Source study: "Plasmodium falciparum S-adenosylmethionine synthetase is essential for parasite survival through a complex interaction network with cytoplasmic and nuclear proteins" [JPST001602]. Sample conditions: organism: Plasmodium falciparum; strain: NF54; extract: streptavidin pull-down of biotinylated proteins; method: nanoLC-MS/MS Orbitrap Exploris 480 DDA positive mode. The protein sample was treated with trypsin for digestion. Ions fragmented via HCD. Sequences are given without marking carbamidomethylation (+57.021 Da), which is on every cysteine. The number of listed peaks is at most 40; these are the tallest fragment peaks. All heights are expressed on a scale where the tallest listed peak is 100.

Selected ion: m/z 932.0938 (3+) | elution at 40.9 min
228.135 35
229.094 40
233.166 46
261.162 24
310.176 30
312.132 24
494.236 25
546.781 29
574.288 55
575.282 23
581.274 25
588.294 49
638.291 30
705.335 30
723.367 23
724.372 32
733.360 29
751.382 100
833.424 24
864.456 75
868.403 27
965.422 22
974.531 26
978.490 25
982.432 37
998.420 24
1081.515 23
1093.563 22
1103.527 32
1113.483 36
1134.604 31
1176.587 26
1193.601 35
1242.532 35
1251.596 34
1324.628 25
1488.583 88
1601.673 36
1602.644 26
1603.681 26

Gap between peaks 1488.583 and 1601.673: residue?
The gap amounts to 113.090; the matching residue is leucine or isoleucine (L/I) at residue mass 113.084.

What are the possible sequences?
ENHLSGIINNTIDMEMNYMTYYK
Assignment confidence: near certain
Not ruled out: none

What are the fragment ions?
228.135 is int IN, 229.094 is int NN, 310.176 is y2, 494.236 is b4, 546.781 is b10 2+, 574.288 is y4, 581.274 is b5, 588.294 is b11-H2O 2+, 638.291 is b6, 705.335 is y5, 733.360 is b7-H2O, 751.382 is b7, 864.456 is b8, 868.403 is y6, 965.422 is y7-NH3, 978.490 is b9, 982.432 is y7, 1113.483 is y8, 1176.587 is b11-NH3, 1193.601 is b11, 1242.532 is y9, 1488.583 is y11, 1601.673 is y12

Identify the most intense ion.
m/z 751.382 is labelled b7, which refers to the first 7 residues (ENHLSGI), charge 1+.

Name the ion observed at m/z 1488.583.
The ion y11 gives the peak at m/z 1488.583; it corresponds to the last 11 residues (DMEMNYMTYYK), charge 1+.

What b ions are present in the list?
b4, b5, b6, b7, b8, b9, b10 and b11.

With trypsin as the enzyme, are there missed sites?
Missed sites: 0.